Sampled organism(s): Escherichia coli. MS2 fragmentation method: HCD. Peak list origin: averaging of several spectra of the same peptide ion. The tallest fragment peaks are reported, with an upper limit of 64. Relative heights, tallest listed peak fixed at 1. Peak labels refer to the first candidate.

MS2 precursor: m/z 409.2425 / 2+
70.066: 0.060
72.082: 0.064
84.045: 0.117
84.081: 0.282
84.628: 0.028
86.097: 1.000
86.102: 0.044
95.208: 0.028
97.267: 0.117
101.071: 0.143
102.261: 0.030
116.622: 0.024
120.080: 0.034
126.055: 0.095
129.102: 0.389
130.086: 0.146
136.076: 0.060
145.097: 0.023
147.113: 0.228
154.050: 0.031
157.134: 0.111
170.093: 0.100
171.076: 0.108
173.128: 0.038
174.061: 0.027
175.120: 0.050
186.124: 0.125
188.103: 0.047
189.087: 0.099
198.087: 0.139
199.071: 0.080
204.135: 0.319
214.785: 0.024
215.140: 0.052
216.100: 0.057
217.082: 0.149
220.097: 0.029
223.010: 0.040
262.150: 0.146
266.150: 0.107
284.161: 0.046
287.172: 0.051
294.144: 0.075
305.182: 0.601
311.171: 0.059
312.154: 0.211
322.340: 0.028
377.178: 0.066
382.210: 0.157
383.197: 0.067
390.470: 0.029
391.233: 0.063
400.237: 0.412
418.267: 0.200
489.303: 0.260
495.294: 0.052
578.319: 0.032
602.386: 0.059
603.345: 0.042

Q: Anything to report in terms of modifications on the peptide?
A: No modification to report.

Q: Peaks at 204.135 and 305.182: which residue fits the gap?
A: The gap amounts to 101.047; the matching residue is threonine (T) at residue mass 101.048.

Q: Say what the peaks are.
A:
m/z 147.113: y1
m/z 204.135: y2
m/z 305.182: y3
m/z 418.267: y4
m/z 489.303: y5
m/z 602.386: y6
m/z 216.100: b2
m/z 129.102: y1-H2O
m/z 130.086: y1-NH3
m/z 186.124: y2-H2O
m/z 287.172: y3-H2O
m/z 198.087: b2-H2O
m/z 199.071: b2-NH3
m/z 311.171: b3-H2O
m/z 312.154: b3-NH3
m/z 382.210: b4-H2O
m/z 383.197: b4-NH3
m/z 495.294: b5-H2O
m/z 101.071: a1
m/z 188.103: a2
m/z 400.237: parent-H2O 2+
m/z 215.140: internal-IT
m/z 84.045: Q-NH3 immonium
m/z 84.081: K-NH3 immonium
m/z 86.097: L/I immonium

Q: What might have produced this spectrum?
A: QSLAITGK [99%]

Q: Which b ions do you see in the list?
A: b2.

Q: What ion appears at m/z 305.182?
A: mz=305.182; ion=y3; description=the last 3 residues (TGK), charge 1+